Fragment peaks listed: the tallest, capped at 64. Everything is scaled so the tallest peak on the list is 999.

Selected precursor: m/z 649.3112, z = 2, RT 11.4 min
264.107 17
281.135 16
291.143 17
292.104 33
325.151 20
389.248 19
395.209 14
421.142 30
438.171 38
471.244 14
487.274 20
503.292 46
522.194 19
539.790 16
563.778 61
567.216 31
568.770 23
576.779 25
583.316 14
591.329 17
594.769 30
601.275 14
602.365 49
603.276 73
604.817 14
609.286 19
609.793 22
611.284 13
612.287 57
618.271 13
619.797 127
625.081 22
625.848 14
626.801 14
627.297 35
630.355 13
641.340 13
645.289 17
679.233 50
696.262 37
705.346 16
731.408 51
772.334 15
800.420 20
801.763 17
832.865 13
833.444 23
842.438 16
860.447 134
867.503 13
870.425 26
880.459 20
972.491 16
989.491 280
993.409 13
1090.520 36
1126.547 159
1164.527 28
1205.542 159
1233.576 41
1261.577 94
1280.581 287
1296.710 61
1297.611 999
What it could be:
  [Carbamidomethyl]-NHEEEVNTLR (85%)
  another sequence or form (15%)
Mods: carbamidomethylation on the N-terminus
Elemental formula: C52H84N18O21
Precursor mass error: +1.5 ppm
Share of listed intensity explained: 56%
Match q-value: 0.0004
Observed mass: 1296.608 Da
Fragment ions:
- 1297.61: precursor
- 989.49: y8
- 1126.55: y9
- 860.45: y7
- 563.78: y9(2+)
- 731.41: y6
- 679.23: b5-NH3
- 602.37: y5
- 503.29: y4
- 438.17: b3
- 696.26: b5
- 292.10: b2-NH3
- 567.22: b4
- 421.14: b3-NH3
- 389.25: y3
- 842.44: y7-H2O
- 281.14: a2
- 993.41: b8-NH3

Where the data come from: Sample: Mus musculus. Protein cleavage by trypsin. MS/MS on Q Exactive HF, fragmentation by CID.